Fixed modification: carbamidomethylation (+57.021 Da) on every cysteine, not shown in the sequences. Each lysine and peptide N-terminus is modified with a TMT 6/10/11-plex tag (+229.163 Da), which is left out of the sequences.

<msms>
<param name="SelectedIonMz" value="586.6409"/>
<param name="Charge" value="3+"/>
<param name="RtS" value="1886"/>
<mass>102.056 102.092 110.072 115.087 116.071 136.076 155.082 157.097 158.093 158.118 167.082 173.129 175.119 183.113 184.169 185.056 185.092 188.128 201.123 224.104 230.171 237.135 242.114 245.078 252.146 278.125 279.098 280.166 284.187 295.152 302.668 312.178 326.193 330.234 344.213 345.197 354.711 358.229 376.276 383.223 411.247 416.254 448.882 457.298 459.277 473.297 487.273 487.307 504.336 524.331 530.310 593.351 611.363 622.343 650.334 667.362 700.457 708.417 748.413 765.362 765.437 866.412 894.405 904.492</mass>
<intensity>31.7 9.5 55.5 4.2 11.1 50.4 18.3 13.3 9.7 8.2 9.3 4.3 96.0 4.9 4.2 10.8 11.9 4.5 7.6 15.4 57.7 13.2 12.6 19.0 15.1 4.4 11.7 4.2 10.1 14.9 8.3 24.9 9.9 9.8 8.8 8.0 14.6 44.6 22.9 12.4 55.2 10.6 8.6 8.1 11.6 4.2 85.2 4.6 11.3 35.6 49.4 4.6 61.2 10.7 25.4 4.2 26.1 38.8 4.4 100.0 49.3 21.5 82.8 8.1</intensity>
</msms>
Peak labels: none made
Best match: unidentified

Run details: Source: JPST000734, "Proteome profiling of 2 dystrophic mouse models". The sample was sourced from Mus musculus. Experimental condition: strain: C57BL/6 background; material: tibialis anterior muscle; health: mixed: healthy and Duchenne muscular dystrophy models; time: 80 weeks of age; multiplexed genotypes: wild type, mdx, mdx52 (3 mice each); fraction: IEF fraction 64. The digestion used trypsin. Run on Q Exactive, fragmented with HCD.